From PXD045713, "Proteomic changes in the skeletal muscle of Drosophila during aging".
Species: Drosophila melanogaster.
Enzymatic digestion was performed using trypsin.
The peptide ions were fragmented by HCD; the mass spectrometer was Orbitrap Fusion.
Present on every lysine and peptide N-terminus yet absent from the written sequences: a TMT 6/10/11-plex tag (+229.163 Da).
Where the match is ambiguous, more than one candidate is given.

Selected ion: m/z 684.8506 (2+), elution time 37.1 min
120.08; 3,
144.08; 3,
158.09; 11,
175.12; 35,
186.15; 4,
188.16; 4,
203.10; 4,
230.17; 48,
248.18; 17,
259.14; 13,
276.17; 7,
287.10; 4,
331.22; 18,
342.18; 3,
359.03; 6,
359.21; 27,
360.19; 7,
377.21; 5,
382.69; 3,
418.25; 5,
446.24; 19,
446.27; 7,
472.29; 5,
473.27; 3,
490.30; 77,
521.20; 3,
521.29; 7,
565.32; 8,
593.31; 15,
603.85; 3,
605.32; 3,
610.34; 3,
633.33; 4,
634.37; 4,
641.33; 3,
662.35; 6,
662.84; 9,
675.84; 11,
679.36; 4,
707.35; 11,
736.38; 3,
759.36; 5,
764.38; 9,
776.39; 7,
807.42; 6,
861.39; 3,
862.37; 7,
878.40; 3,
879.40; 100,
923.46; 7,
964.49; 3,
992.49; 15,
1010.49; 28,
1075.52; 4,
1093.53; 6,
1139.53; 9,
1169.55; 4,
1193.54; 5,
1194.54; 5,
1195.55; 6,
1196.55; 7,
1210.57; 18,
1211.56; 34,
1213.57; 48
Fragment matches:
| m/z | ion |
|---|---|
| 175.12 | y1 |
| 276.17 | y2 |
| 377.21 | y3 |
| 490.30 | y4 |
| 605.32 | y5 |
| 662.35 | y6 |
| 776.39 | y7 |
| 923.46 | y8 |
| 1010.49 | y9 |
| 359.21 | b1 |
| 446.24 | b2 |
| 593.31 | b3 |
| 707.35 | b4 |
| 764.38 | b5 |
| 879.40 | b6 |
| 992.49 | b7 |
| 1093.53 | b8 |
| 158.09 | y1-NH3 |
| 259.14 | y2-NH3 |
| 360.19 | y3-NH3 |
| 472.29 | y4-H2O |
| 473.27 | y4-NH3 |
| 759.36 | y7-NH3 |
| 861.39 | b6-H2O |
| 862.37 | b6-NH3 |
| 1075.52 | b8-H2O |
| 331.22 | a1 |
| 418.25 | a2 |
| 565.32 | a3 |
| 679.36 | a4 |
| 736.38 | a5 |
| 964.49 | a7 |
| 675.84 | p-H2O²⁺ |
| 203.10 | internal TT |
| 287.10 | internal NGD |
| 120.08 | immonium F |
| 230.17 | cleaved tag |
Candidate peptides:
1. ESFNGDLTTR | very strong, 99%
Mods: only the fixed ones | Formula: C55[13C]4H94N15[15N]O21 | Calculated monoisotopic mass: 1367.6884 Da | Error: -1.3 ppm | Share of listed intensity explained: 71% | Source protein: Bloated, isoform D (blo, B7YZT7) | Residues: 641-650 | Residues the ladder does not order: none